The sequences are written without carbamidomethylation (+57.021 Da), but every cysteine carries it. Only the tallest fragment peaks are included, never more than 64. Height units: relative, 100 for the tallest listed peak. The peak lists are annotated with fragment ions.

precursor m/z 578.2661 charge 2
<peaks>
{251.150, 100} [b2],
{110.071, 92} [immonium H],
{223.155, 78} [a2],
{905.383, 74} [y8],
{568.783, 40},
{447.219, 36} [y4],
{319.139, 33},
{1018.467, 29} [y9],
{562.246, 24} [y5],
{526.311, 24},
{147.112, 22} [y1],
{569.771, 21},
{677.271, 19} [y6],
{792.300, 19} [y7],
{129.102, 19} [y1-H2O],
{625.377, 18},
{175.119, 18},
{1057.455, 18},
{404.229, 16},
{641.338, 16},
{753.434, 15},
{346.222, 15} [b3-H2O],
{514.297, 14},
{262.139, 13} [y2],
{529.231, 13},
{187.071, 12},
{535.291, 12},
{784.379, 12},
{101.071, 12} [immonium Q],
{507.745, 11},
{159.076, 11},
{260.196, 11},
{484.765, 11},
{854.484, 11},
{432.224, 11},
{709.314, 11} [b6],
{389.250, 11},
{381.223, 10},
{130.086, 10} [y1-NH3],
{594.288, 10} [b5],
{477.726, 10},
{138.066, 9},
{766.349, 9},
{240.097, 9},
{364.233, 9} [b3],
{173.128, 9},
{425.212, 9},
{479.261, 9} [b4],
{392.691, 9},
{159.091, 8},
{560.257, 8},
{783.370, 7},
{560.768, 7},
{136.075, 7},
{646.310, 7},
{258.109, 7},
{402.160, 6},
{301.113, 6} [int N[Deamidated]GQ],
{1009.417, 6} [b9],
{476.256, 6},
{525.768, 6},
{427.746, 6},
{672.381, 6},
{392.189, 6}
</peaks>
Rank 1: HLLDDN[Deamidated]GQDK 0.99
Elemental formula: C47H74N14O20
Calculated monoisotopic mass: 1154.5204 Da
Precursor error: -2.4 ppm
Cleavages seen: 8 of 9
Measured neutral mass: 1154.518 Da

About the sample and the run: The sample is from Homo sapiens. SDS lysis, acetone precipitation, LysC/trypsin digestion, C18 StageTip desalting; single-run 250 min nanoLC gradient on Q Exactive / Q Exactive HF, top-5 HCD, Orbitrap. Conditions of this sample: material: cell line; strain: 59M. The peptides result from digestion with trypsin. The fragmentation method was HCD.